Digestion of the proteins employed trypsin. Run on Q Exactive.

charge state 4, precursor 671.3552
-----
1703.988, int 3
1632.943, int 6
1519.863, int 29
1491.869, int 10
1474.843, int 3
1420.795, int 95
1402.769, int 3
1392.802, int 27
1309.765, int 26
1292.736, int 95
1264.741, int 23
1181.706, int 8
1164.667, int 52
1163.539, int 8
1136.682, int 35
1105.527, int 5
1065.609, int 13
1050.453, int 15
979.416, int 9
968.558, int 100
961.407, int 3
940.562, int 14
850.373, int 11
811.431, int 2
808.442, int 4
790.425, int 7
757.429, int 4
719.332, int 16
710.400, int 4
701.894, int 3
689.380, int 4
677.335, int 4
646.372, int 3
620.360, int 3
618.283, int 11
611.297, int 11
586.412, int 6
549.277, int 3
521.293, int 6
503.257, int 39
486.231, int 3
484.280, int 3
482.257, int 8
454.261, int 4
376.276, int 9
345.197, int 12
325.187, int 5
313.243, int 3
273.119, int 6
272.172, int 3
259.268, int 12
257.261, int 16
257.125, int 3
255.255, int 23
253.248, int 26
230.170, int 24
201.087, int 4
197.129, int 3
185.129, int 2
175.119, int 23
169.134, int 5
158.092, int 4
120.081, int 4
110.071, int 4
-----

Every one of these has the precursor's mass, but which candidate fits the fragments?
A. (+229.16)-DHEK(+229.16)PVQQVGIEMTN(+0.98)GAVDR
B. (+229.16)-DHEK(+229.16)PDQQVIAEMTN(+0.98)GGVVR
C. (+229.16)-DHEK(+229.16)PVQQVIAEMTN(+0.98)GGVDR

C, (+229.16)-DHEK(+229.16)PVQQVIAEMTN(+0.98)GGVDR. Count the b and y ions that match: 11 for A, 6 for B and 19 for C.

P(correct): 99%
Fragment ions: 175.119 y1+; 503.257 y5+; 618.283 y6+; 719.332 y7+; 850.373 y8+; 979.416 y9+; 1050.453 y10+; 1163.539 y11+; 345.197 b1+; 482.257 b2+; 611.297 b3+; 968.558 b4+; 1065.609 b5+; 1164.667 b6+; 1292.736 b7+; 1420.795 b8+; 1519.863 b9+; 1632.943 b10+; 1703.988 b11+; 158.092 y1-NH3+; 273.119 y2-NH3+; 486.231 y5-NH3+; 961.407 y9-H2O+; 701.894 b8-H2O++; 454.261 a2+; 940.562 a4+; 1136.682 a6+; 1264.741 a7+; 1392.802 a8+; 1491.869 a9+; 169.134 PV-CO internal; 185.129 IA internal; 197.129 PV internal; 201.087 AE internal; 257.125 QQ internal; 325.187 PVQ internal; 110.071 Imm-H; 230.170 cleaved tag